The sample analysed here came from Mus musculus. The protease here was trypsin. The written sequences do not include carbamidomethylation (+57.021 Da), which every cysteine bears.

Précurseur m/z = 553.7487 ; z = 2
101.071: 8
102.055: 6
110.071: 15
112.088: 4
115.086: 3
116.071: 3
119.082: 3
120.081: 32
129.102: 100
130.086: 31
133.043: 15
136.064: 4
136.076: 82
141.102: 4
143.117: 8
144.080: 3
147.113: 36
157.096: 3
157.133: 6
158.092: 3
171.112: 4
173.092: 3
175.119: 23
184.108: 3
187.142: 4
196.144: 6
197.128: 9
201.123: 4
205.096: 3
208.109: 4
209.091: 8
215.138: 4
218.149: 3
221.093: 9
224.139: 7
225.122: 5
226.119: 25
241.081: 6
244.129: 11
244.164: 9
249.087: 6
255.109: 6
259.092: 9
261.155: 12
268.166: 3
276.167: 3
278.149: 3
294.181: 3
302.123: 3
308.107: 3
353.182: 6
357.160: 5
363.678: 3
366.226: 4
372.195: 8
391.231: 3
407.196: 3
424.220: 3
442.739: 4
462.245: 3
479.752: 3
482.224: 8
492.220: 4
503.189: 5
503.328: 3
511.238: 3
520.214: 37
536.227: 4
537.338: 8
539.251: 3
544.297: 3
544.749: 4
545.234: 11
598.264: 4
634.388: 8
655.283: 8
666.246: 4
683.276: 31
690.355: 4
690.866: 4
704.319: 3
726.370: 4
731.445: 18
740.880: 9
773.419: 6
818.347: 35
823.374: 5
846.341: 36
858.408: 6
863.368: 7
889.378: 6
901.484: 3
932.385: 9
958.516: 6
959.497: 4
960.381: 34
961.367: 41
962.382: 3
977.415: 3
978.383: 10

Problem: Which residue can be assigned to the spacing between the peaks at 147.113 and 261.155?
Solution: The difference is 114.042, which corresponds to asparagine (N), residue mass 114.043.

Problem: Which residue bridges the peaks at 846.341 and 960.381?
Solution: The spacing of 114.040 matches asparagine (N), whose residue mass is 114.043.

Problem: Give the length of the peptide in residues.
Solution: Peptide length = 8 residues.

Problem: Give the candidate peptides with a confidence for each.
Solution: [Formyl]-GYDRYYNK
ID confidence: 90%
Also possible: none in contention

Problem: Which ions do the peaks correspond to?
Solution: 129.10 -> y1-H2O, 136.08 -> Y immonium, 520.21 -> b4, 846.34 -> b6, 147.11 -> y1, 818.35 -> a6, 960.38 -> b7, 683.28 -> b5, 130.09 -> y1-NH3, 261.16 -> y2, 244.13 -> y2-NH3, 545.23 -> precursor-NH3++, 932.39 -> a7, 221.09 -> a2, 372.20 -> y5++, 655.28 -> a5, 249.09 -> b2, 858.41 -> y6, 503.19 -> b4-NH3, 598.26 -> int YDRY, 666.25 -> b5-NH3, 112.09 -> R-NH3 immonium, 492.22 -> a4, 424.22 -> y3, 407.20 -> y3-NH3, 363.68 -> y5-NH3++, 511.24 -> y7++

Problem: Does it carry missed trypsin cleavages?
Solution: 1, after R4.